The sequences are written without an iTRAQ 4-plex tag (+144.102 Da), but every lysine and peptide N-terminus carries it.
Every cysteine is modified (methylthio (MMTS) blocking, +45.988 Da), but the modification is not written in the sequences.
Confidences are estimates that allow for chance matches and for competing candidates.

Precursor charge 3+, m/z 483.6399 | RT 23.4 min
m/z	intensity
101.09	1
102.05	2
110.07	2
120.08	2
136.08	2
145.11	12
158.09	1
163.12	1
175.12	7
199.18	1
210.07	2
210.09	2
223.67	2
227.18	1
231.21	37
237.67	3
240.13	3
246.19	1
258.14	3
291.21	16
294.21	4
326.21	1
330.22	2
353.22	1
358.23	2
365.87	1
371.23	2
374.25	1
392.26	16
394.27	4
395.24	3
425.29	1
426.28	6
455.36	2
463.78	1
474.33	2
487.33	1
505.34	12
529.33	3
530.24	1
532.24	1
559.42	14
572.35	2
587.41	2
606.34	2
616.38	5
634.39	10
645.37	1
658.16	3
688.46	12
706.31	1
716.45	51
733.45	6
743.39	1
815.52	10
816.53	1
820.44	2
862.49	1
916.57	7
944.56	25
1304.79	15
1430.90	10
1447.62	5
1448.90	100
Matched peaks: E immonium at 102.05 | intact tag at 145.11 | b2++ at 237.67 | y1 at 291.21 | b3++ at 294.21 | y5-H2O++ at 358.23 | y2-H2O at 374.25 | y2 at 392.26 | b6-H2O++ at 463.78 | b2 at 474.33 | y3-H2O at 487.33 | y3 at 505.34 | b7++ at 529.33 | a3 at 559.42 | b3 at 587.41 | y4-H2O at 616.38 | y4 at 634.39 | a4 at 688.46 | b4 at 716.45 | y5 at 733.45 | b5 at 815.52 | y6 at 862.49 | a6 at 916.57 | b6 at 944.56 | precursor at 1448.90
Proposed sequence: GKIEVELTK
Reliability: very strong
Competing matches: none in contention
Modifications: only the fixed ones | Precursor mass error: +0.2 ppm | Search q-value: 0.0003 | Residues whose order the peaks leave open: G1-K2

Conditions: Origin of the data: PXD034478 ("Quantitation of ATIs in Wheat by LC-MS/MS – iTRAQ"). The study covers Triticum aestivum and Triticum turgidum subsp. durum. Amylase/trypsin inhibitors (ATIs) were silenced in common wheat (Bobwhite, by RNAi) and durum wheat (Svevo, by CRISPR-Cas9 editing), and controls and silenced lines were compared by several LC-MS/MS quantitation approaches. In this iTRAQ dataset each durum or common wheat repetition combined the control cultivar (two channels) and one silenced line (two channels) in a 4-plex, fractionated into 12 high-pH fractions. Conditions of this sample: material: wholemeal flour (grain); extract: total extractable protein (50% 1-propanol, Tris-HCl, DTT), tryptic peptides; itraq mix: control cultivar (114, 116) and ATI-silenced line (115, 117). The peptides result from digestion with trypsin. Data were collected on Q Exactive HF.